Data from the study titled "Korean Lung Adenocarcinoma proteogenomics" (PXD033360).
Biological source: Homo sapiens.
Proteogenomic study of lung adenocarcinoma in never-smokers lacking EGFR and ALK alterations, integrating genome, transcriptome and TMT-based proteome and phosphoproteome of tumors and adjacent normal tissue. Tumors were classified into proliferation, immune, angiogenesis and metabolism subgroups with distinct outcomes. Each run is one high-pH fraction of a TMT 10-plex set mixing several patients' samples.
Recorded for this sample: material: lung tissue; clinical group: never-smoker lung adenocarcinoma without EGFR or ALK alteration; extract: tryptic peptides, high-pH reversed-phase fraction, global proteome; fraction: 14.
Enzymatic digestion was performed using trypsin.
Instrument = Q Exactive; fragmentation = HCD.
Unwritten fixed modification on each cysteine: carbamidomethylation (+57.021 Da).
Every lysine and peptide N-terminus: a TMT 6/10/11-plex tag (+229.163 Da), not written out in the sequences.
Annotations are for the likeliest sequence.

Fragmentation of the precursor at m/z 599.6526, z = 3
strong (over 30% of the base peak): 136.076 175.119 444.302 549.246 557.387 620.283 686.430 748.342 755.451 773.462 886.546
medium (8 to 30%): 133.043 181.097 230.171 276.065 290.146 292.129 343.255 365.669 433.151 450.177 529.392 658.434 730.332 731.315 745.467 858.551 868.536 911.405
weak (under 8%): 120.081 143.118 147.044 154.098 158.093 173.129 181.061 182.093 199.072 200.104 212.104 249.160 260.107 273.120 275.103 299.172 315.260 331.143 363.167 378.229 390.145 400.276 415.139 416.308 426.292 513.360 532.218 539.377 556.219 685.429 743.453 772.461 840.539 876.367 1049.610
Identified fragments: 136.076: imm. Y; 773.462: b5; 686.430: b4; 620.283: y5; 755.451: b5-H2O; 175.119: y1; 444.302: b2; 748.342: y6; 557.387: b3; 549.246: y4; 886.546: b6; 911.405: y7; 731.315: y6-NH3; 450.177: y3; 433.151: y3-NH3; 343.255: b1; 868.536: b6-H2O; 230.171: tag ion; 292.129: internal-YQ; 745.467: a5; 858.551: a6; 658.434: a4; 365.669: y6-H2O^2+; 730.332: y6-H2O; 276.065: internal-CD; 290.146: y2; 529.392: a3; 133.043: imm. C(cam); 315.260: a1; 273.120: y2-NH3; 158.093: y1-NH3; 539.377: b3-H2O; 363.167: internal-YQA; 426.292: b2-H2O; 200.104: internal-QA; 1049.610: b7; 299.172: internal-QAV; 260.107: internal-VC; 331.143: internal-AVC; 416.308: a2; 532.218: y4-NH3
Top candidate: LTLESLYQAVCDR [0.99]
Mods: only the fixed ones
Share of listed intensity explained: 91%
Bond coverage: 12 of 12
Protein match: Ubiquitin carboxyl-terminal hydrolase 4 (USP4, Q13107)
Species: Homo sapiens